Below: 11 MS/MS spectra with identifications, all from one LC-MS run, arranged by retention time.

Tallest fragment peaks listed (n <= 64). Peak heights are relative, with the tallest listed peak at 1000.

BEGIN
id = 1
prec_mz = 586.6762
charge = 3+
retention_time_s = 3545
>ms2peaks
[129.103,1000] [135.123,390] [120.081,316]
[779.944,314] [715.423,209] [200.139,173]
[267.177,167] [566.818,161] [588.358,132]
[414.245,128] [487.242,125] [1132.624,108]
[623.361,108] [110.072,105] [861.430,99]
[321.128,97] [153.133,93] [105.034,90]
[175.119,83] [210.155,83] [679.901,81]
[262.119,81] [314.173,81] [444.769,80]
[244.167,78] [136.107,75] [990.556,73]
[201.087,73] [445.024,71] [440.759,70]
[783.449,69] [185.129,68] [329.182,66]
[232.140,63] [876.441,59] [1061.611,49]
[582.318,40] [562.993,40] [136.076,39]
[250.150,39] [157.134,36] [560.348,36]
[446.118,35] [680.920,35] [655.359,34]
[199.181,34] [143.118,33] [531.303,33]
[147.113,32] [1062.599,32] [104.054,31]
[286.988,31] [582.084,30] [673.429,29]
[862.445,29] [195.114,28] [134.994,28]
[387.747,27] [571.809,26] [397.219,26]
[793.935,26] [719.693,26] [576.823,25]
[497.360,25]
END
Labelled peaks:
  129.103 y1-H2O
  779.944 y14++
  715.423 y13++
  200.139 b2
  566.818 y10++
  414.245 y3-H2O
  1132.624 y10
  623.361 y11++
  679.901 y12++
  314.173 int. EAL
  990.556 y8
  329.182 b3
  1061.611 y9
  562.993 y15+++
  560.348 y4
  531.303 y9++
  147.113 y1
  673.429 y5
  387.747 y6++
Sequences that fit:
1. AKEALIAASETLKERK: 0.99
Calculated monoisotopic mass: 1757.0047 Da
Precursor error: +1.2 ppm
Species: Homo sapiens

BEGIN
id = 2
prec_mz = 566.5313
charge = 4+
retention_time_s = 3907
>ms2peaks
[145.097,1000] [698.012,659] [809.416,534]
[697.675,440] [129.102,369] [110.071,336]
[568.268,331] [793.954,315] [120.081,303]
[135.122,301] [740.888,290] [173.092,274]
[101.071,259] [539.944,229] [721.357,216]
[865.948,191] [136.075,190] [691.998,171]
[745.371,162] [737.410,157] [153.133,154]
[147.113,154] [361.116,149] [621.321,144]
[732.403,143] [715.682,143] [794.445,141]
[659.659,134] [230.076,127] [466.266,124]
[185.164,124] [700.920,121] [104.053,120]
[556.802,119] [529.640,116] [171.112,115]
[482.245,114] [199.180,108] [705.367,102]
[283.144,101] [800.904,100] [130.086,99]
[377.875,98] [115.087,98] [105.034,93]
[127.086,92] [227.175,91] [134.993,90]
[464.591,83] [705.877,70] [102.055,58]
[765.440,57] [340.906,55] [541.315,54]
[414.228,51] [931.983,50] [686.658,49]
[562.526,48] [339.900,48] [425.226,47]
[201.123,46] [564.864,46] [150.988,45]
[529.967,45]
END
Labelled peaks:
  145.097 a2
  698.012 y17+++ M+1
  809.416 y13++
  697.675 y17+++
  129.102 y1-H2O
  110.071 immonium H
  740.888 y12++
  173.092 b2
  539.944 y13+++
  721.357 y18+++
  136.075 immonium Y
  147.113 y1
  361.116 int. NDM
  621.321 y15+++
  659.659 y16+++
  230.076 int. ND
  104.053 immonium M
  171.112 int. LG
  705.367 y11++
  800.904 y13-NH3++
  130.086 y1-NH3
  102.055 immonium E
Sequences that fit:
1. TANDMIHAENMRLGRDKYK: 0.99
Calculated monoisotopic mass: 2262.0998 Da
Precursor error: -1.6 ppm
Species: Homo sapiens

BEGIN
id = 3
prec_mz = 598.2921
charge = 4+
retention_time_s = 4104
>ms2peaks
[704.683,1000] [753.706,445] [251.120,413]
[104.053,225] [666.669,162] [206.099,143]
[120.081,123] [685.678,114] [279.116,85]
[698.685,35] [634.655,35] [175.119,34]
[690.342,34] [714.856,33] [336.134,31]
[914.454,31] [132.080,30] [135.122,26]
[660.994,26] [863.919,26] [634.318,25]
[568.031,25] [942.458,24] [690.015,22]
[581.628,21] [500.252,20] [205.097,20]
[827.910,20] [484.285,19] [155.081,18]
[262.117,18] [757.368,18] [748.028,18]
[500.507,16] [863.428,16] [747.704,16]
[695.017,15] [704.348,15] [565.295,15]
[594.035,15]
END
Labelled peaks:
  704.683 y21+++
  753.706 y22+++
  251.120 a2
  104.053 immonium M
  666.669 y19+++
  120.081 immonium F
  685.678 y20+++
  279.116 b2
  634.655 y18+++ M+1
  175.119 y1
  714.856 y13++
  336.134 b3
  914.454 y8
  634.318 y18+++
  942.458 y18-NH3++
  581.628 y16+++
  205.097 int. FG
  827.910 y15-NH3++
  155.081 int. GP
  262.117 int. FGG
  863.428 y16-NH3++
  565.295 y5
  594.035 parent-NH3++++
Sequences that fit:
1. MFGGPGTASRPSSSRSYVTTSTR: 0.90
Calculated monoisotopic mass: 2389.1445 Da
Precursor error: -2.2 ppm
Species: Homo sapiens

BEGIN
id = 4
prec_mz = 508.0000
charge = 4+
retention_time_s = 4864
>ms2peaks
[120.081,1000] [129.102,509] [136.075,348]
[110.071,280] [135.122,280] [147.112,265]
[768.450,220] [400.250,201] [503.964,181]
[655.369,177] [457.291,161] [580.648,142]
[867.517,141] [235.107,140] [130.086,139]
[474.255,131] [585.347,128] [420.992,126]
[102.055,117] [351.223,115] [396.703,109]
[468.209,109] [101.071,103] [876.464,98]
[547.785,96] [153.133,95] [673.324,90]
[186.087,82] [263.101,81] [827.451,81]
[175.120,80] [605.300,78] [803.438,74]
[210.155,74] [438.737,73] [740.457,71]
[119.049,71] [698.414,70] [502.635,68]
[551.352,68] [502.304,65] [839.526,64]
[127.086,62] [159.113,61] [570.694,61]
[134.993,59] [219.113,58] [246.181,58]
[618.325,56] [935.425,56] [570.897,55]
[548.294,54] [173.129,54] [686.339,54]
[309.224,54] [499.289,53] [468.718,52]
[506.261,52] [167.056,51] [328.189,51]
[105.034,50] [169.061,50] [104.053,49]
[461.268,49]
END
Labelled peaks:
  120.081 immonium F
  129.102 y1-H2O
  147.112 y1
  457.291 y4
  130.086 y1-NH3
  474.255 y9++
  585.347 y5
  468.209 b8++
  101.071 immonium Q
  876.464 y8
  547.785 y10++
  673.324 b6
  605.300 y11++
  438.737 y8++
  935.425 b8
Sequences that fit:
1. RKGTDDFDFAGSFQGPRK: 0.90
Calculated monoisotopic mass: 2027.9813 Da
Precursor error: -5.1 ppm
Species: Homo sapiens

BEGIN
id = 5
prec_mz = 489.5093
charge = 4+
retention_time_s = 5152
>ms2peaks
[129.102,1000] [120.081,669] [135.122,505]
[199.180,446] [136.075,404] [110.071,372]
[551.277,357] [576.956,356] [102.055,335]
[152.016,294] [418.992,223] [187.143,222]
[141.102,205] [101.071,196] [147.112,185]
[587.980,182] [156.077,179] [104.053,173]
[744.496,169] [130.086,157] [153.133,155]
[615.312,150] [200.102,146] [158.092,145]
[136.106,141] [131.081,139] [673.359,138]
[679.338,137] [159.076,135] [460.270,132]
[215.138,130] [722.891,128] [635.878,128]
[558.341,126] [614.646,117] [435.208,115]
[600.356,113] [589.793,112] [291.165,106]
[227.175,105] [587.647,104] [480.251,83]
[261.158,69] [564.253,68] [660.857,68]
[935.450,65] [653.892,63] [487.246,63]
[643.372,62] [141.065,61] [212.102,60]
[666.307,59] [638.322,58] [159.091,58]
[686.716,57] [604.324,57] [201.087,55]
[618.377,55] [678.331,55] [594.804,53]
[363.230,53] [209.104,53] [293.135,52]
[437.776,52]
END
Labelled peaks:
  129.102 y1-H2O
  199.180 a2
  136.075 immonium Y
  551.277 y5
  576.956 y16+++
  102.055 immonium E
  147.112 y1
  130.086 y1-NH3
  614.646 y17+++
  291.165 y3
  227.175 b2
  666.307 y6
Sequences that fit:
1. LLSAERAVTGYKDPYSGK: 0.90
Calculated monoisotopic mass: 1954.0160 Da
Precursor error: -4.0 ppm
Species: Homo sapiens

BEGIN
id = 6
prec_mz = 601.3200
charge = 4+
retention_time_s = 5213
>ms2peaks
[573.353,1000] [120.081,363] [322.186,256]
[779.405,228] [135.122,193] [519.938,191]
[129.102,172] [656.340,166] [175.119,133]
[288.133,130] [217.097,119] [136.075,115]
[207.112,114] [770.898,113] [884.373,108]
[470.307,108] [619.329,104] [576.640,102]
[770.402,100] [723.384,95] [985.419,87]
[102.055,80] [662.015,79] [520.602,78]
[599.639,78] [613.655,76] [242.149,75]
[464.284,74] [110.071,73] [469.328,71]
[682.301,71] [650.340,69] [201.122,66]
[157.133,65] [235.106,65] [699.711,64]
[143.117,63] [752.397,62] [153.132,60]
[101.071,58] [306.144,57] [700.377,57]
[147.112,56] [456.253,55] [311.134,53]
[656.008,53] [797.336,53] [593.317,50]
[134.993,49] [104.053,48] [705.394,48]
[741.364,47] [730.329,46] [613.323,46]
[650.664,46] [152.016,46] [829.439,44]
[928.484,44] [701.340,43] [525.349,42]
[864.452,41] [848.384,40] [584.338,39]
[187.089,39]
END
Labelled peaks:
  120.081 immonium F
  779.405 y13++
  519.938 y13+++
  175.119 y1
  288.133 b3-H2O
  217.097 b2-H2O
  207.112 a2
  770.898 y13-NH3++
  619.329 y16+++
  576.640 y15+++
  770.402 y13-H2O++
  723.384 y19+++
  102.055 immonium E
  662.015 y17+++
  464.284 y7++
  235.106 b2
  699.711 y18+++
  752.397 y20+++
  101.071 immonium Q
  306.144 b3
  928.484 y16++
  864.452 y15++
Sequences that fit:
1. FSALQQAVPTESTDNRRVVQR: 0.90
Calculated monoisotopic mass: 2401.2462 Da
Precursor error: +1.9 ppm
Species: Homo sapiens

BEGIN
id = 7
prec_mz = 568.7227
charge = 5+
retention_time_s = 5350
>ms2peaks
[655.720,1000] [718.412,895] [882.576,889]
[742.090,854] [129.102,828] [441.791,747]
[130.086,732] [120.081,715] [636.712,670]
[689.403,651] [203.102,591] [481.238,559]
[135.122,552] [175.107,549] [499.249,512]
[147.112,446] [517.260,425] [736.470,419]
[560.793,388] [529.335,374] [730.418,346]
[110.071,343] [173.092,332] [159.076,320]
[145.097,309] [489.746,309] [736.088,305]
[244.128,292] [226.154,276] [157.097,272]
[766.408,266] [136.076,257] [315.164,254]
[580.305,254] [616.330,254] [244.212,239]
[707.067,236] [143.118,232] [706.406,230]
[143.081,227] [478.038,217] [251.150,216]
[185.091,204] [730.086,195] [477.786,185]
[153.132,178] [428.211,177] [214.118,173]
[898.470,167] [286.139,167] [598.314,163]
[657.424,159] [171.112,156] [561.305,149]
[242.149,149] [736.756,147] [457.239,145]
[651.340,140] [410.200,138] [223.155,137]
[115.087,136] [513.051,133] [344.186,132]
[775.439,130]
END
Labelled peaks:
  655.720 y19+++
  718.412 y21+++
  882.576 y8
  742.090 y22+++
  129.102 y1-H2O
  441.791 y8++
  130.086 y1-NH3
  636.712 y18+++
  689.403 y20+++
  203.102 b2
  175.107 a2
  499.249 b6-H2O
  147.112 y1
  517.260 b6
  529.335 y5
  173.092 int. TA
  159.076 int. AS
  145.097 int. TA-CO
  244.128 int. TAA
  226.154 int. PK
  315.164 int. TAAA
  616.330 b7
  143.118 int. AV-CO
  143.081 int. AA
  185.091 b2-H2O
  428.211 b5-H2O
  214.118 int. AAA
  286.139 b3-H2O
  598.314 b7-H2O
  657.424 y6
  171.112 int. AV
  242.149 int. AAV
  115.087 int. AA-CO
Sequences that fit:
1. TTTAAAVASTGPSSRSPSTLLPKKPTAIK: 0.90
Calculated monoisotopic mass: 2838.5815 Da
Precursor error: -1.5 ppm
Species: Homo sapiens

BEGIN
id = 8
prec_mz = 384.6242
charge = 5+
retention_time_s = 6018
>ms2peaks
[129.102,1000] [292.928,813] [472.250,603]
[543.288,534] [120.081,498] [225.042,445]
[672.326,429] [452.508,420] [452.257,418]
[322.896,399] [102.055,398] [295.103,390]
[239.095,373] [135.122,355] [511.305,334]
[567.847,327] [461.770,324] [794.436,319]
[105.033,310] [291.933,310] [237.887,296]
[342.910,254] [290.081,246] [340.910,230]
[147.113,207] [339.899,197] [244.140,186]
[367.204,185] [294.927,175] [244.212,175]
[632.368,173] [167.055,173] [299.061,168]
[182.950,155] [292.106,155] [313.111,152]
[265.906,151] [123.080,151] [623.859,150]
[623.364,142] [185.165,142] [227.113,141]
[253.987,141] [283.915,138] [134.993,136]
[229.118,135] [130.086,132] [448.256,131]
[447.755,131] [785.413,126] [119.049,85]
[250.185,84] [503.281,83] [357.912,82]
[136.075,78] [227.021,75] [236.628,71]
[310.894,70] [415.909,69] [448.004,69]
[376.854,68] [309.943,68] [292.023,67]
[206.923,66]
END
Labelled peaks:
  129.102 y1-H2O
  102.055 immonium E
  511.305 y8++
  567.847 y9++
  461.770 y7++
  794.436 y6
  147.113 y1
  632.368 y10++
  623.859 y10-NH3++
  623.364 y10-H2O++
  130.086 y1-NH3
  785.413 b7
  503.281 y4
  136.075 immonium Y
Sequences that fit:
1. ISRLDAELVKYKDQIK: 0.90
Calculated monoisotopic mass: 1918.0888 Da
Precursor error: -2.2 ppm
Species: Homo sapiens

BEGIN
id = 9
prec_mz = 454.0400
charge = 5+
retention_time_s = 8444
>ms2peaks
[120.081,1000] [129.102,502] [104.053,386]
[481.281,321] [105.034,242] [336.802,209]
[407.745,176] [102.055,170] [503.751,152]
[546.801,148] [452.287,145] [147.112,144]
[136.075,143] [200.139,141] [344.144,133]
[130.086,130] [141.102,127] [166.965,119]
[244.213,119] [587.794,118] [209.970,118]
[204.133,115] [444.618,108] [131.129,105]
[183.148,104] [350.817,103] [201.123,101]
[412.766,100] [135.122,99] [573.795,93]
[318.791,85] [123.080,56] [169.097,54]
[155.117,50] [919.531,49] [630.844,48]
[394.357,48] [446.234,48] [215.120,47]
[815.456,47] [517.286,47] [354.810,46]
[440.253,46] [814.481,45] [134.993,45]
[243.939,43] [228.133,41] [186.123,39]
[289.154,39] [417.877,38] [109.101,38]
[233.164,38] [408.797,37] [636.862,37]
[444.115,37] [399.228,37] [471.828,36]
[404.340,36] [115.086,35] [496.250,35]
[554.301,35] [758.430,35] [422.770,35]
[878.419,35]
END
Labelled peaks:
  120.081 immonium F
  129.102 y1-H2O
  104.053 immonium M
  481.281 y8++
  407.745 y7++
  503.751 b8++
  546.801 y9++
  147.112 y1
  136.075 immonium Y
  200.139 int. KA
  130.086 y1-NH3
  141.102 int. AP-CO
  587.794 b10++
  204.133 y2
  169.097 int. AP
  630.844 y11++
  814.481 y7
  228.133 int. NI
  186.123 y2-H2O
  399.228 y7-NH3++
Sequences that fit:
1. KDWYDVKAPAMFNIRNIGK: 0.90
Calculated monoisotopic mass: 2265.1728 Da
Precursor error: -4.1 ppm
Species: Homo sapiens

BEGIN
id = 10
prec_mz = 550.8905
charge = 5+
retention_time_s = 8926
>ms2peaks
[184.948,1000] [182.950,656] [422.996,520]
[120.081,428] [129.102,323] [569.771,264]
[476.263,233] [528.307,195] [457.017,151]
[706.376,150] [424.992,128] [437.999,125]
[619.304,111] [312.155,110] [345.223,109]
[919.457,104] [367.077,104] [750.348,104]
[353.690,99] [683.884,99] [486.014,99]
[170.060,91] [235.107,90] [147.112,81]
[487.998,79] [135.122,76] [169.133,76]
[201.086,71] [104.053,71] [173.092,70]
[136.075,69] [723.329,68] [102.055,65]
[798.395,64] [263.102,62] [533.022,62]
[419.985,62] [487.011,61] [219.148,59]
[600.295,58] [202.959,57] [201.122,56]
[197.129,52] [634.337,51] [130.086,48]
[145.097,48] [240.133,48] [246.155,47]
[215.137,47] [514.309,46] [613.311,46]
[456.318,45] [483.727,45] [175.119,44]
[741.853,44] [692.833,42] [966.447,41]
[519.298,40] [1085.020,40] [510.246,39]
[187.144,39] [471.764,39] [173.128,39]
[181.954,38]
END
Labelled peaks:
  120.081 immonium F
  129.102 y1-H2O
  569.771 y10++
  528.307 b10++
  619.304 y11++
  312.155 b3-NH3
  750.348 y13++
  683.884 b13++
  147.112 y1
  201.086 b2
  173.092 a2
  723.329 y6
  102.055 immonium E
  600.295 b6
  201.122 y2-NH3
  130.086 y1-NH3
  456.318 int. KITL
  483.727 y8++
  692.833 y12++
  966.447 y8
  519.298 b10-H2O++
  510.246 y9-H2O++
  471.764 b9++
Sequences that fit:
1. AEKN[Deamidated]GVKITLPVDFVTADKFDENAK: 0.90
Calculated monoisotopic mass: 2749.4174 Da
Precursor error: -0.5 ppm
Species: Homo sapiens

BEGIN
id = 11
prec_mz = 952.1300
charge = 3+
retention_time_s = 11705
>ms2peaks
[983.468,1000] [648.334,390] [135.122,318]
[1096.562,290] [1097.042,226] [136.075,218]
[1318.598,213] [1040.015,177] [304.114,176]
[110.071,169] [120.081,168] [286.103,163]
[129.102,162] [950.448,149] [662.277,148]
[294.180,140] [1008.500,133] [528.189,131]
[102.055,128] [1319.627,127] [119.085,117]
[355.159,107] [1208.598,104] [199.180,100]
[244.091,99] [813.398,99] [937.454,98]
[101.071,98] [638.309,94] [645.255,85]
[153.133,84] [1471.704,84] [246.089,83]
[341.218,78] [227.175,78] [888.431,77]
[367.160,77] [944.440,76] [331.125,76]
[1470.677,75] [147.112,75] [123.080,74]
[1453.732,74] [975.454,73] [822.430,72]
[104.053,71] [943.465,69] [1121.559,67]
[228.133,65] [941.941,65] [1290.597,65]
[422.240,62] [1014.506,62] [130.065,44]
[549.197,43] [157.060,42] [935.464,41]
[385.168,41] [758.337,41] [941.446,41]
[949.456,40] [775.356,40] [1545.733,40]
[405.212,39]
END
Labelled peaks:
  983.468 y16++
  648.334 y5
  1096.562 y18++
  136.075 immonium Y
  1040.015 y17++
  304.114 b3
  120.081 immonium F
  286.103 b3-H2O
  129.102 y1-H2O
  662.277 b6
  294.180 y2
  102.055 immonium E
  355.159 int. PEQ
  199.180 int. IL-CO
  244.091 int. QD
  813.398 y13++
  101.071 immonium Q
  645.255 b6-NH3
  246.089 int. MN
  341.218 int. NIL
  227.175 int. IL
  147.112 y1
  1453.732 y11
  104.053 immonium M
  228.133 int. NI
  422.240 y3
  549.197 b5
  157.060 b2-H2O
  758.337 b7-NH3
  775.356 b7
  405.212 y3-NH3
Sequences that fit:
1. SSEMNILIPQDGDYREFPIPEQFK with an M+1 precursor: 0.90
Calculated monoisotopic mass: 2852.3691 Da
Species: Homo sapiens

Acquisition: This sample is of Homo sapiens origin. Enzyme: trypsin. These are HCD spectra.